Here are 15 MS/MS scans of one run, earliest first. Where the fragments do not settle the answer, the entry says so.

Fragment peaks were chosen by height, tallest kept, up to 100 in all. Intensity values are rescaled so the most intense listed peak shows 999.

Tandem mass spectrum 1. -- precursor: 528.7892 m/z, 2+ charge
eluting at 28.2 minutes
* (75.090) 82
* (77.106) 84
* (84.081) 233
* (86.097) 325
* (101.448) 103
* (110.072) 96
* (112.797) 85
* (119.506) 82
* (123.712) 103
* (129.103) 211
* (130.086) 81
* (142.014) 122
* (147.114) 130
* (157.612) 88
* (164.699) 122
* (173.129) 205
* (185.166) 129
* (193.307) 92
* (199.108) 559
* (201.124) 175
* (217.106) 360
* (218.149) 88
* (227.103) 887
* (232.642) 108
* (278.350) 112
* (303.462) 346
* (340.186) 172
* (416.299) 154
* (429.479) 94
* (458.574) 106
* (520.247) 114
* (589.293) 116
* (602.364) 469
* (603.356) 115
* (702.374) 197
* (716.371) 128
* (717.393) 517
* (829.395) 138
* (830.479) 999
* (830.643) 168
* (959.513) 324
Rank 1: PELDGEIRK - 99%
Matched intensity: 57%; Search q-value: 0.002; Protein match: AT28824p (Pgm2a, Q86NU8); Location: 40-48; Species: Drosophila melanogaster
Peak annotations: 84.081 is immonium K-NH3, 86.097 is immonium L/I, 129.103 is y1-H2O, 130.086 is y1-NH3, 147.114 is y1, 199.108 is a2, 227.103 is b2, 340.186 is b3, 416.299 is y3, 602.364 is y5, 717.393 is y6, 830.479 is y7, 959.513 is y8

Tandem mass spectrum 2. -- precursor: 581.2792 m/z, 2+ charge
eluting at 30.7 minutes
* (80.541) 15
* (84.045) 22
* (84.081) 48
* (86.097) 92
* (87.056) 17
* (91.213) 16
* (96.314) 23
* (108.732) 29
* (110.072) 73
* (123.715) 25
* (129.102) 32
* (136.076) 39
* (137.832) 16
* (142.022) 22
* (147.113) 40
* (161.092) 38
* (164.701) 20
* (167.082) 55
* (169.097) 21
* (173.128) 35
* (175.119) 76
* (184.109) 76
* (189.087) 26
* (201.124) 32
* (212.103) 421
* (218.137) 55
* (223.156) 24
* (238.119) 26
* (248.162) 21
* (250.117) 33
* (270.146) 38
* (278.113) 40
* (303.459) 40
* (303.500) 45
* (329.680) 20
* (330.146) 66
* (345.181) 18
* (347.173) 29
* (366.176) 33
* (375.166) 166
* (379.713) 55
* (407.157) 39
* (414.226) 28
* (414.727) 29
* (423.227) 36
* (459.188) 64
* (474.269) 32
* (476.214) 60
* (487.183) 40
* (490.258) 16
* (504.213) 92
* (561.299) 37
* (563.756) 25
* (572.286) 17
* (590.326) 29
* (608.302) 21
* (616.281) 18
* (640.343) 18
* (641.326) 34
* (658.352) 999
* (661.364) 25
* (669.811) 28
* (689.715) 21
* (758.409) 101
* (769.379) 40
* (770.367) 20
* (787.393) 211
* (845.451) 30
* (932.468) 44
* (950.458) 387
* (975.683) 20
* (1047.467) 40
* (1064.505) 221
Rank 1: PNYEPSAVER - 99%
Matched intensity: 66%; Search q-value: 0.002
Peak annotations: 84.045 is immonium E-H2O, 87.056 is immonium N, 136.076 is immonium Y, 175.119 is y1, 184.109 is a2, 212.103 is b2, 250.117 is int(NY-CO), 278.113 is int(NY), 329.680 is y6^2+, 347.173 is a3, 375.166 is b3, 407.157 is int(NYE), 474.269 is y4, 476.214 is a4, 487.183 is b4-NH3, 504.213 is b4, 561.299 is y5, 640.343 is y6-H2O, 641.326 is y6-NH3, 658.352 is y6, 769.379 is y7-H2O, 770.367 is y7-NH3, 787.393 is y7, 950.458 is y8, 1047.467 is y9-NH3, 1064.505 is y9

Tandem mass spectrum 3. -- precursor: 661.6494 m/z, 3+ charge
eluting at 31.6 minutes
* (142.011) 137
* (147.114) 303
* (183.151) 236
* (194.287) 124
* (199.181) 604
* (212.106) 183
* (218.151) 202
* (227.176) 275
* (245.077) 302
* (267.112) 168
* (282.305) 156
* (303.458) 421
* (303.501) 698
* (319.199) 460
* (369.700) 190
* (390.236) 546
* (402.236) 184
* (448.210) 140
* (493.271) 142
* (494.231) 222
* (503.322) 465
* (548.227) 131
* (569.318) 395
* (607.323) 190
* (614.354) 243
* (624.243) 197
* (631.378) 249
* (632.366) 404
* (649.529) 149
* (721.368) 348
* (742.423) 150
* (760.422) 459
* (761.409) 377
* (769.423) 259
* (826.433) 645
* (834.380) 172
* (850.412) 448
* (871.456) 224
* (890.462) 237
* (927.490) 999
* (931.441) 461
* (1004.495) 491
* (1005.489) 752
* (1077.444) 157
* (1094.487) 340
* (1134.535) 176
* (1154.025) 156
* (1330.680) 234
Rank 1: IIEHNNQ[+0.9840]EDEEQLATAK - 95%
Matched intensity: 45%; Protein match: Activity-regulated cytoskeleton associated protein 1 (Arc1, Q7K1U0); Location: 200-216; Species: Drosophila melanogaster
Peak annotations: 147.114 is y1, 199.181 is a2, 218.151 is y2, 227.176 is b2, 245.077 is int(ED), 267.112 is int(EH), 319.199 is y3, 390.236 is y4, 494.231 is y9-NH3^2+, 503.322 is y5, 607.323 is b5, 614.354 is y6-NH3, 631.378 is y6, 721.368 is b6, 742.423 is y7-H2O, 760.422 is y7, 850.412 is b7, 871.456 is y8-H2O, 1004.495 is y9, 1077.444 is b9-NH3, 1094.487 is b9

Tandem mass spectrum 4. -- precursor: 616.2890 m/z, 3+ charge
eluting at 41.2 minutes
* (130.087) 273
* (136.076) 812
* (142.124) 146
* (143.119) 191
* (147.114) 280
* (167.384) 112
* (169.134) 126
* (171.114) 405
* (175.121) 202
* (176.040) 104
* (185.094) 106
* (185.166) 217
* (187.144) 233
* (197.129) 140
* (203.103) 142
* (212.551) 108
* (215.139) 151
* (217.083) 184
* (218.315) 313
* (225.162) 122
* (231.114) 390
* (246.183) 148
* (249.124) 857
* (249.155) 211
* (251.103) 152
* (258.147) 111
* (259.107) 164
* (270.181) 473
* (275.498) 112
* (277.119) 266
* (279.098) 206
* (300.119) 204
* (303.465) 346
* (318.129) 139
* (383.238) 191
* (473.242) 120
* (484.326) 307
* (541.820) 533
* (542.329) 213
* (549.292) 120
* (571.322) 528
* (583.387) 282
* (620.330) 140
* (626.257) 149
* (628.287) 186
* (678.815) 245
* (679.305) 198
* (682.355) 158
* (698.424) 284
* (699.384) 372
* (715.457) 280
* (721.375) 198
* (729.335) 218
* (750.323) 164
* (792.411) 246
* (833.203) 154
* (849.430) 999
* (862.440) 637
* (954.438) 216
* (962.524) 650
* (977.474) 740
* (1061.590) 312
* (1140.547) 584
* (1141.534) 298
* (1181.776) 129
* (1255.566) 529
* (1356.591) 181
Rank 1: EFITTDYDYQTSHVK - 99%
Matched intensity: 48%; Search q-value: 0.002; Protein match: Inositol-3-phosphate synthase (Inos, O97477); Location: 21-35; Species: Drosophila melanogaster
Peak annotations: 130.087 is y1-NH3, 136.076 is immonium Y, 147.114 is y1, 185.094 is int(TT-H2O), 187.144 is int(IT-CO), 197.129 is int(IT-H2O), 203.103 is int(TT), 215.139 is int(IT), 217.083 is int(TD), 246.183 is y2, 249.124 is a2, 251.103 is int(DY-CO), 259.107 is b2-H2O, 277.119 is b2, 279.098 is int(DY), 300.119 is int(TTD-H2O), 318.129 is int(TTD), 383.238 is y3, 473.242 is b4-H2O, 571.322 is y5, 628.287 is y10^2+, 678.815 is y11^2+, 682.355 is y6-NH3, 699.384 is y6, 729.335 is y12^2+, 862.440 is y7, 977.474 is y8, 1140.547 is y9, 1255.566 is y10

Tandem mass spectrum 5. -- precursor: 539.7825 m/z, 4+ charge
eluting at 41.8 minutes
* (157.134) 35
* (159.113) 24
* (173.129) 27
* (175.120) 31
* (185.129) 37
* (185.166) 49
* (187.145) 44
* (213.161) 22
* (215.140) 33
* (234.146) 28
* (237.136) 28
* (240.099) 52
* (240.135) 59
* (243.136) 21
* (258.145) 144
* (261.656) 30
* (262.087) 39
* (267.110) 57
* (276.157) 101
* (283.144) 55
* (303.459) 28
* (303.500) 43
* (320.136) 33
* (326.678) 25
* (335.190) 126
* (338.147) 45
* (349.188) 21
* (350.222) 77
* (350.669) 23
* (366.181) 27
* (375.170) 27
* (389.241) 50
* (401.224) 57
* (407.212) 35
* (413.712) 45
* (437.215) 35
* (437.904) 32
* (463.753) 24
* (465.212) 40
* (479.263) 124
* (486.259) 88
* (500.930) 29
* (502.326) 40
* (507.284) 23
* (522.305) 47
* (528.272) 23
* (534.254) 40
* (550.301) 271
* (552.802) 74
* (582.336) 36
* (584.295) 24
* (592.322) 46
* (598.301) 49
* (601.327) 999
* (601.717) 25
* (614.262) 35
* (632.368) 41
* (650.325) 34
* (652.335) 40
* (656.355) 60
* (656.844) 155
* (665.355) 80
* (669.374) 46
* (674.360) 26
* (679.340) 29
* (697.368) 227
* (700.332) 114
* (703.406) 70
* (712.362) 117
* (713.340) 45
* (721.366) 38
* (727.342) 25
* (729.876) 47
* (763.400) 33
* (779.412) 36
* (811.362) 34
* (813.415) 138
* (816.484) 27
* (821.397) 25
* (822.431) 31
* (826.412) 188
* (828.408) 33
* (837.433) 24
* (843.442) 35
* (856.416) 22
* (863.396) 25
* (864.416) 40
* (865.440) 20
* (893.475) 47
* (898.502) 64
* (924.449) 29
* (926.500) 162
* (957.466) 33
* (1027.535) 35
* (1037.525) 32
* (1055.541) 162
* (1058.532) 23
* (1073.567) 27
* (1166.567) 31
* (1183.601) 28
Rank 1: LVHEAFEQPSRTEELLEK picked at isotope +1 - 99%
Matched intensity: 56%; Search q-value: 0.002; Protein match: Coatomer subunit epsilon (epsilonCOP, Q9Y0Y5); Location: 78-95; Species: Drosophila melanogaster
Peak annotations: 185.166 is a2, 213.161 is b2, 215.140 is int(EL-CO), 237.136 is int(VH), 240.135 is b4^2+, 243.136 is int(EL), 258.145 is y2-H2O, 267.110 is int(HE), 276.157 is y2, 320.136 is int(HEA-H2O), 338.147 is int(HEA), 349.188 is b6^2+, 350.222 is b3, 366.181 is int(VHE), 389.241 is y3, 401.224 is y10^3+, 413.712 is b7^2+, 437.215 is int(VHEA), 479.263 is b4, 502.326 is y4, 522.305 is a5, 550.301 is b5, 552.802 is y9^2+, 592.322 is y10-H2O^2+, 601.327 is y10^2+, 656.355 is y11-H2O^2+, 656.844 is y11-NH3^2+, 665.355 is y11^2+, 669.374 is a6, 697.368 is b6, 700.332 is int(PSRTEE), 721.366 is y12-NH3^2+, 729.876 is y12^2+, 826.412 is b7, 843.442 is y7-H2O

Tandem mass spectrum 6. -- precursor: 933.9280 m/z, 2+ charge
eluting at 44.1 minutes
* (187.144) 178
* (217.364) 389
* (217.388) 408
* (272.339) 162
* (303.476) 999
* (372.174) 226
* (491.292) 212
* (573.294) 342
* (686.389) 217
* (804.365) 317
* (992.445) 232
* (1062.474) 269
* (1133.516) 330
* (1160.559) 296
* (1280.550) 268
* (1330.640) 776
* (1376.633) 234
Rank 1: TIEEIM[+15.9949]AADQEDESLR picked at isotope +1 - 60%
Peak annotations: 187.144 is a2, 372.174 is int(IEE), 804.365 is b7, 1062.474 is y9, 1133.516 is y10, 1280.550 is y11

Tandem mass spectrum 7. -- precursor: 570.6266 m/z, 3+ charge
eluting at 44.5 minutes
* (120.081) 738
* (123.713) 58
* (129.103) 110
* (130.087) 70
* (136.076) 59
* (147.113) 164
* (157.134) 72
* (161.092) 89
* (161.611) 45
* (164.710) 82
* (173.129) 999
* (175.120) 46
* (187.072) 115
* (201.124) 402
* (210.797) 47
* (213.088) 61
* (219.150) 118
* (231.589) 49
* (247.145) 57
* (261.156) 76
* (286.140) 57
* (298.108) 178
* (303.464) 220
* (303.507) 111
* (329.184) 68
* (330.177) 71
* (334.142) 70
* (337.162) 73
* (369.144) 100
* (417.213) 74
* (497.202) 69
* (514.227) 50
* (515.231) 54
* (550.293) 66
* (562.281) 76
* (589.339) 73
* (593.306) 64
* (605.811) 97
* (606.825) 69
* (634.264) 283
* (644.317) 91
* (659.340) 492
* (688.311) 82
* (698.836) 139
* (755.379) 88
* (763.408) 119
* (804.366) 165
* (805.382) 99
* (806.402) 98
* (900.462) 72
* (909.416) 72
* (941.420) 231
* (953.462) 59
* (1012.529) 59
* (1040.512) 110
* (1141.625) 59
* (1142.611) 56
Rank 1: SLIADGLVHGIHQAC[+47.9847]K - 40%
Peak annotations: 129.103 is y1-H2O, 130.087 is y1-NH3, 147.113 is y1, 173.129 is a2, 187.072 is int(AD), 201.124 is b2, 286.140 is int(DGL), 298.108 is y2, 337.162 is int(HQA), 369.144 is y3, 497.202 is y4, 605.811 is y11^2+, 634.264 is y5, 698.836 is y13^2+, 755.379 is y14^2+, 804.366 is y7, 941.420 is y8, 1040.512 is y9

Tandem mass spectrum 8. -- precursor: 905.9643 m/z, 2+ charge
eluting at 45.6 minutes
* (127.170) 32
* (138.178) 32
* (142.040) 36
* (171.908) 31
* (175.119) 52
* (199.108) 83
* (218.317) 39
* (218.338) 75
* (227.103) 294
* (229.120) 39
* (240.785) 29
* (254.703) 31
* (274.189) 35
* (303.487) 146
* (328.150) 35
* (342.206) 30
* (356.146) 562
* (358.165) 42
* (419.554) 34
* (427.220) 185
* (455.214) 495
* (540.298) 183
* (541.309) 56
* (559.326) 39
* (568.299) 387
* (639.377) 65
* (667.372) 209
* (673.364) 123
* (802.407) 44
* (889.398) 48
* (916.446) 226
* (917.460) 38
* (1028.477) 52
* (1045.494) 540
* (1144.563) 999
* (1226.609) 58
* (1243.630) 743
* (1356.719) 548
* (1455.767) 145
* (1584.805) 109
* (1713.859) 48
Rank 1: PEEVLVVENENGEVVR - 99%
Matched intensity: 85%; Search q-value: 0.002; Protein match: Exportin-1 (emb, Q9TVM2); Location: 419-434; Species: Drosophila melanogaster
Peak annotations: 175.119 is y1, 199.108 is a2, 227.103 is b2, 229.120 is int(EV), 274.189 is y2, 328.150 is a3, 356.146 is b3, 427.220 is a4, 455.214 is b4, 541.309 is y5-H2O, 559.326 is y5, 568.299 is b5, 639.377 is a6, 667.372 is b6, 673.364 is y6, 802.407 is y7, 916.446 is y8, 1028.477 is y9-NH3, 1045.494 is y9, 1144.563 is y10, 1226.609 is y11-NH3, 1243.630 is y11, 1356.719 is y12, 1713.859 is y15

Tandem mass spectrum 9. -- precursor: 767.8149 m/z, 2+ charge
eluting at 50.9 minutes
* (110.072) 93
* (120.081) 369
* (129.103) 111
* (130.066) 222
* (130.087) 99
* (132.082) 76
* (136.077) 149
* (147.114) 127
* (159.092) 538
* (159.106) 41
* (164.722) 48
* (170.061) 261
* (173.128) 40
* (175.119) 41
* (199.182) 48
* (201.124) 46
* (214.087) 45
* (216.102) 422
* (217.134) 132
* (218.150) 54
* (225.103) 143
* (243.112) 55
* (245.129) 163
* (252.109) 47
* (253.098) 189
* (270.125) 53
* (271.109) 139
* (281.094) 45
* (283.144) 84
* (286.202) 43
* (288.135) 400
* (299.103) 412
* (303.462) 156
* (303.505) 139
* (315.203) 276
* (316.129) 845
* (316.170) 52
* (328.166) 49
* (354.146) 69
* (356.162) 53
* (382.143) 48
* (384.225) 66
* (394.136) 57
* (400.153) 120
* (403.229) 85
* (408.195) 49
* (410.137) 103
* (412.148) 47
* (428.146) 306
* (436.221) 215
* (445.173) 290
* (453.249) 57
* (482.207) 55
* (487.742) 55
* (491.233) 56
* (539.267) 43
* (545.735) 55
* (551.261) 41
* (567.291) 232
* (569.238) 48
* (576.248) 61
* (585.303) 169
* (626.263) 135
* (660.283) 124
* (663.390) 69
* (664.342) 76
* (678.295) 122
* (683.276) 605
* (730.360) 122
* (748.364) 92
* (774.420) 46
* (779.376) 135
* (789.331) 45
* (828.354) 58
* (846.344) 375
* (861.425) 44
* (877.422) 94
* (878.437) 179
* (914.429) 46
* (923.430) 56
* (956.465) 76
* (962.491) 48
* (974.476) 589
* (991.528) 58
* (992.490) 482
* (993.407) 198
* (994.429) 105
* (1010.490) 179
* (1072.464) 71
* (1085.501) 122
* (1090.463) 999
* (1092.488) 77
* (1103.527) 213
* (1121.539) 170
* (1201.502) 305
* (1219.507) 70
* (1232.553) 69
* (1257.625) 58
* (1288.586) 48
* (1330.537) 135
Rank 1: WEEPFYGGSS[+79.9663]PAK - 95%
Matched intensity: 51%; Protein match: Cold shock domain-containing protein CG9705 (CG9705, Q9VVA0); Location: 131-143; Species: Drosophila melanogaster
Peak annotations: 120.081 is immonium F, 129.103 is y1-H2O, 130.087 is y1-NH3, 136.077 is immonium Y, 147.114 is y1, 159.092 is immonium W, 201.124 is y2-NH3, 217.134 is int(PF-CO), 218.150 is y2, 245.129 is int(PF), 288.135 is a2, 315.203 is y3, 316.129 is b2, 384.225 is y4-H3PO4, 408.195 is int(PFY), 445.173 is b3, 482.207 is y4, 545.735 is y10^2+, 569.238 is y5, 585.303 is y7-H3PO4, 626.263 is y6, 683.276 is y7, 748.364 is y8-H3PO4, 846.344 is y8, 992.490 is y10-H3PO4, 993.407 is y9, 1072.464 is y10-H2O, 1090.463 is y10, 1121.539 is y11-H3PO4, 1201.502 is y11-H2O, 1219.507 is y11, 1330.537 is y12-H2O

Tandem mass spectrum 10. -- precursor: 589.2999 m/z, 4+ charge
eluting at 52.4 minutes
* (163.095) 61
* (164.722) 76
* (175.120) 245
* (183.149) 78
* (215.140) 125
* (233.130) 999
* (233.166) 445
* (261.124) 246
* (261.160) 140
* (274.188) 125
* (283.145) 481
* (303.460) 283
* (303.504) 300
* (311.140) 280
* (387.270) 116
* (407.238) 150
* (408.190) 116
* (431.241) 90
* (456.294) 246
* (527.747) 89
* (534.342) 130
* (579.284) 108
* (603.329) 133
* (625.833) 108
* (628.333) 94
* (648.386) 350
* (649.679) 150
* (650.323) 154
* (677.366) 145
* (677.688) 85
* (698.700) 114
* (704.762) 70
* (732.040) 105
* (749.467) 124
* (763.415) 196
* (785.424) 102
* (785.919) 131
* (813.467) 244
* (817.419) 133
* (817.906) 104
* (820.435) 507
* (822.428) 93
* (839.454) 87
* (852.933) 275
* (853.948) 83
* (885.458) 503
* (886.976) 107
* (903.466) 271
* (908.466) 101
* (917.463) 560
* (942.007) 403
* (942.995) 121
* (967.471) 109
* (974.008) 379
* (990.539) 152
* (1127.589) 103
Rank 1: PYFLEAYRPIHM[+15.9949]GDNFIVR - 99%
Matched intensity: 69%; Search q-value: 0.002
Peak annotations: 175.120 is y1, 233.130 is a2, 233.166 is int(FL-CO), 261.124 is b2, 261.160 is int(FL), 274.188 is y2, 283.145 is int(YF-CO), 311.140 is int(YF), 387.270 is y3, 408.190 is b3, 534.342 is y4, 625.833 is b10^2+, 648.386 is y5, 649.679 is y16^3+, 650.323 is b5, 698.700 is y17^3+, 763.415 is y6, 785.424 is y13-CH4SO^2+, 785.919 is y13-CH4SO^2+ M+1, 817.419 is y13^2+, 820.435 is y7, 852.933 is y14^2+, 885.458 is y15-CH4SO^2+, 903.466 is y8-CH4SO, 908.466 is y15-H2O^2+, 917.463 is y15^2+, 942.007 is y16-CH4SO^2+, 967.471 is y8, 974.008 is y16^2+

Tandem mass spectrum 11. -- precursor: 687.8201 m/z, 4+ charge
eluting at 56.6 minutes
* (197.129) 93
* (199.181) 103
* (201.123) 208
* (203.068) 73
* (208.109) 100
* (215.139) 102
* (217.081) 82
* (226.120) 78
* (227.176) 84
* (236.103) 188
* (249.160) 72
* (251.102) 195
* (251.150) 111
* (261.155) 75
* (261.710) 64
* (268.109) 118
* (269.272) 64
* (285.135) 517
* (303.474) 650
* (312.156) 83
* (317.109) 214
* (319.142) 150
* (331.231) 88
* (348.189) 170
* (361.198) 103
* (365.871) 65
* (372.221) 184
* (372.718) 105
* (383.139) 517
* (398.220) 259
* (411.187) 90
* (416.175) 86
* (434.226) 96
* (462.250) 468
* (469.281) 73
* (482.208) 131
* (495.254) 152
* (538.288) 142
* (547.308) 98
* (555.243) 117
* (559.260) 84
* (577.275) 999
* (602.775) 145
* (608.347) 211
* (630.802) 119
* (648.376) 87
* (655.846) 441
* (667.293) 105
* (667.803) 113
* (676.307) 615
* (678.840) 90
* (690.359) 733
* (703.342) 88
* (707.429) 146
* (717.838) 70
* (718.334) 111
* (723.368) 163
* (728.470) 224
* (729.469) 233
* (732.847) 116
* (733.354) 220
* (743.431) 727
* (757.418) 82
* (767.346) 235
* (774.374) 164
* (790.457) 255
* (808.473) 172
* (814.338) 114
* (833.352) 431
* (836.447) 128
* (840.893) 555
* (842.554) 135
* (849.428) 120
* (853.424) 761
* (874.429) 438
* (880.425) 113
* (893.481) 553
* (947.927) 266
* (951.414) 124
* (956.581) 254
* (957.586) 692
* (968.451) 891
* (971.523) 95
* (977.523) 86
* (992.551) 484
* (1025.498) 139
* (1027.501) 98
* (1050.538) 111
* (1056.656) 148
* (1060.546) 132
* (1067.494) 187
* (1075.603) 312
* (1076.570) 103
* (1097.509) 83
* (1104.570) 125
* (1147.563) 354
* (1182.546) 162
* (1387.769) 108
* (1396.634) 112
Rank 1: FHNDSNVHGTLELTDVDYLDTWR picked at isotope +1 - 90%
Matched intensity: 35%; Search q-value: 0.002; Protein match: LD24696p (Ar4, Q7JVH6); Location: 121-143; Species: Drosophila melanogaster
Peak annotations: 285.135 is b2, 317.109 is int(NDS), 361.198 is y2, 462.250 is y3, 555.243 is b10^2+, 559.260 is y4-H2O, 577.275 is y4, 602.775 is b11-H2O^2+, 667.293 is b12-H2O^2+, 667.803 is b12-NH3^2+, 676.307 is b12^2+, 690.359 is y5, 732.847 is b13^2+, 733.354 is b13^2+ M+1, 774.374 is b14-H2O^2+, 814.338 is b7, 840.893 is b15^2+, 853.424 is y6, 947.927 is b17^2+, 951.414 is b8, 968.451 is y7, 1182.546 is y9

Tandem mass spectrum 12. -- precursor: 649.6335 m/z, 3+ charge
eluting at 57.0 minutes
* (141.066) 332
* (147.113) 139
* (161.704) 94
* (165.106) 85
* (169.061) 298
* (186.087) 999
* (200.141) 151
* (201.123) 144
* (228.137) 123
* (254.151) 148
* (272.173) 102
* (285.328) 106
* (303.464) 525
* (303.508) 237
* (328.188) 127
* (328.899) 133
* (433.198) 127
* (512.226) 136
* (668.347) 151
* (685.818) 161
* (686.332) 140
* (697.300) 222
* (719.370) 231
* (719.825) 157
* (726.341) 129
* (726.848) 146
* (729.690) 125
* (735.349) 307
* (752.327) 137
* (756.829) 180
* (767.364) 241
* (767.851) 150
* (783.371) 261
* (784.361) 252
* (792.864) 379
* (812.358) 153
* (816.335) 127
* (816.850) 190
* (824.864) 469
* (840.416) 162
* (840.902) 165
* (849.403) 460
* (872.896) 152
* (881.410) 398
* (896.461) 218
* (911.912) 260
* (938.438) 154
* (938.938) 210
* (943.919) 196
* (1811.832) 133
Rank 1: ANLDVVDQASIDNFM[+15.9949]IK and a calcium ion in place of two protons (+37.947 Da), position not fixed by the fragments - 90%
Protein match: Enolase (Eno, P15007); Location: 147-163; Species: Drosophila melanogaster
Peak annotations: 147.113 is y1, 169.061 is b2-NH3, 186.087 is b2, 328.188 is int(LDV), 668.347 is y5, 767.364 is y13^2+, 783.371 is y6, 792.864 is y14-CH4SO^2+, 816.335 is y14-NH3^2+, 824.864 is y14^2+, 872.896 is y15-NH3^2+, 881.410 is y15^2+, 896.461 is y7, 938.438 is y16^2+, 938.938 is y16^2+ M+1

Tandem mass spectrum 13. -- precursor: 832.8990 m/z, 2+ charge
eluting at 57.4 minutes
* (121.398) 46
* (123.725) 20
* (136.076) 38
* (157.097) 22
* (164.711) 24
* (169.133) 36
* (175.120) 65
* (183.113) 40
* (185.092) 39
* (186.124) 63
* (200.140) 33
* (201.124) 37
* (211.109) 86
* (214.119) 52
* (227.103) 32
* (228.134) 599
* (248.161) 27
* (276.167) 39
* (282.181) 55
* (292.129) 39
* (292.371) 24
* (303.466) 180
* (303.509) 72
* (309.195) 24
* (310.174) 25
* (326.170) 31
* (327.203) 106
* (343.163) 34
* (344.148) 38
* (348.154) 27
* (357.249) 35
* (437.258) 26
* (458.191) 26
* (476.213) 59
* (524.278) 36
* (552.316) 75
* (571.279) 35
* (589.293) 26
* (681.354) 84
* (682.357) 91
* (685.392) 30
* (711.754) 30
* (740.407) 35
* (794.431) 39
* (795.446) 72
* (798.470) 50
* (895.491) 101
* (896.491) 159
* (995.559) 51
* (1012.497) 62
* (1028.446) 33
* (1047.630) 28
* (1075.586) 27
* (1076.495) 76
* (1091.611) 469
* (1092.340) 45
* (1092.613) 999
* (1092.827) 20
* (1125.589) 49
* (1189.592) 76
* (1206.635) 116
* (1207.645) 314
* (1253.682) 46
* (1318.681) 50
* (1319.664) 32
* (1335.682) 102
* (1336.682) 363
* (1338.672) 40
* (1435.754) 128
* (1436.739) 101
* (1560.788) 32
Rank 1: PSYQIYM[+15.9949]EIFETK - 65%
Peak annotations: 136.076 is immonium Y, 157.097 is a2, 185.092 is b2, 248.161 is y2, 348.154 is b3, 476.213 is b4, 524.278 is y4, 571.279 is b5-H2O, 589.293 is b5, 1012.497 is y8-CH4SO, 1028.446 is b8, 1076.495 is y8, 1125.589 is y9-CH4SO, 1189.592 is y9

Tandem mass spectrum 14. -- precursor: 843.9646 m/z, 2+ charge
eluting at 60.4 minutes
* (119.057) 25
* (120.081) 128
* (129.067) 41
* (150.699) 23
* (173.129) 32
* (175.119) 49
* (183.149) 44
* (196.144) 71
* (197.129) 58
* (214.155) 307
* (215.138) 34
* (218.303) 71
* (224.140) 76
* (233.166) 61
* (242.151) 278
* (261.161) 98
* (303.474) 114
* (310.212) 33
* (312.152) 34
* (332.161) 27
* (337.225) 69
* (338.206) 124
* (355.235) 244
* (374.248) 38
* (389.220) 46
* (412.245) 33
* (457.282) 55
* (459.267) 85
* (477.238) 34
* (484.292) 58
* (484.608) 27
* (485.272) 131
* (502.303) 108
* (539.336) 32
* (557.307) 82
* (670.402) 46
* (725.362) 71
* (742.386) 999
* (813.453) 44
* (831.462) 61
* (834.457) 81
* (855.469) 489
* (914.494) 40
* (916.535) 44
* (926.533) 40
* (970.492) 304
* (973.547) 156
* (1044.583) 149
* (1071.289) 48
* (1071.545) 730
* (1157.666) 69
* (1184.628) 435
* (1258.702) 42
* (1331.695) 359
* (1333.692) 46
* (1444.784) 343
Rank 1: QILFLTDIPGEAAAAR picked at isotope +1 - 99%
Matched intensity: 80%; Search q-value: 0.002
Peak annotations: 120.081 is immonium F, 175.119 is y1, 197.129 is int(LT-H2O), 214.155 is a2, 215.138 is int(LT), 224.140 is b2-H2O, 233.166 is int(LF-CO), 242.151 is b2, 261.161 is int(LF), 337.225 is b3-H2O, 338.206 is b3-NH3, 355.235 is b3, 459.267 is y5, 477.238 is y10-NH3^2+, 484.292 is b4-H2O, 485.272 is b4-NH3, 502.303 is b4, 725.362 is y8-NH3, 742.386 is y8, 813.453 is b7-H2O, 831.462 is b7, 834.457 is prec-H2O^2+, 855.469 is y9, 926.533 is b8-H2O, 970.492 is y10, 1071.545 is y11, 1184.628 is y12, 1331.695 is y13, 1444.784 is y14

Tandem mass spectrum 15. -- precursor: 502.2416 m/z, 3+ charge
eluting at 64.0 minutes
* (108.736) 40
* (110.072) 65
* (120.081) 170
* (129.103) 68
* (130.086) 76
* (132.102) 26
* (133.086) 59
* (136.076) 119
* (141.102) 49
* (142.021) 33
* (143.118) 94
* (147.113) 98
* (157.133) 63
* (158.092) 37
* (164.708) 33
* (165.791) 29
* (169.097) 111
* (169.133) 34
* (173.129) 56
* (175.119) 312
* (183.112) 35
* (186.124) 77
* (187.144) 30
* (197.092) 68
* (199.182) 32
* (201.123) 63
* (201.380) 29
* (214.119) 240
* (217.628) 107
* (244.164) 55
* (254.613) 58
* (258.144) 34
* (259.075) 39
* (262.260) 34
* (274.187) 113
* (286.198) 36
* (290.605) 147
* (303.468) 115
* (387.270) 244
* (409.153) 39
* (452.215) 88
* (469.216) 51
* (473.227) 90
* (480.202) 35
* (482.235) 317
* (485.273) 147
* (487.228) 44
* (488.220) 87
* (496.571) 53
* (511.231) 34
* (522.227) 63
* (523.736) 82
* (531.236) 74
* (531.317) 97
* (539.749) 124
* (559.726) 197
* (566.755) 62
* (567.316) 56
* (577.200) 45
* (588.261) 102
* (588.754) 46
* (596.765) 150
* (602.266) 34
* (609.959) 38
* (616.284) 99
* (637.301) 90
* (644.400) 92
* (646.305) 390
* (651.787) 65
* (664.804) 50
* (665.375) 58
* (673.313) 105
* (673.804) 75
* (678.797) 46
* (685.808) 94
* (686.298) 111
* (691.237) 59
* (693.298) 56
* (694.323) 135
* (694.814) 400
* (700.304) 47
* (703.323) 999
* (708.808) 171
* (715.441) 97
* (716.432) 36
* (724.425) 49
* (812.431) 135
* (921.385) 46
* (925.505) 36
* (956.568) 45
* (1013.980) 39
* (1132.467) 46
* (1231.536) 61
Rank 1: VNVNDIFYDLVR, carrying a calcium ion in place of two protons (+37.947 Da) at an undetermined site - 90%
Protein match: Ras-related protein Rap1 (Rap1, P08645); Location: 151-162; Species: Drosophila melanogaster
Peak annotations: 120.081 is immonium F, 136.076 is immonium Y, 158.092 is y1-NH3, 175.119 is y1, 186.124 is a2, 197.092 is b2-NH3, 214.119 is b2, 274.187 is y2, 387.270 is y3, 469.216 is y11^3+, 485.273 is y4-NH3, 496.571 is prec-NH3^3+, 531.236 is y8-NH3^2+, 539.749 is y8^2+, 577.200 is int(D[+37.9469]IFY), 588.261 is y9-NH3^2+, 596.765 is y9^2+, 637.301 is y10-H2O^2+, 646.305 is y10^2+, 665.375 is y5, 693.298 is b6, 694.323 is y11-H2O^2+, 694.814 is y11-NH3^2+, 703.323 is y11^2+, 812.431 is y6, 925.505 is y7, 1231.536 is b10

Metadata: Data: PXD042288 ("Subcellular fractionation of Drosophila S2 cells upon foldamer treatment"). The biological source of the sample is Drosophila melanogaster. Conditions of this sample: material: cultured cells; medium: Schneider's Drosophila medium; time: 48 h. Enzyme: trypsin. The instrument in this experiment was Q Exactive HF; ions were fragmented by HCD.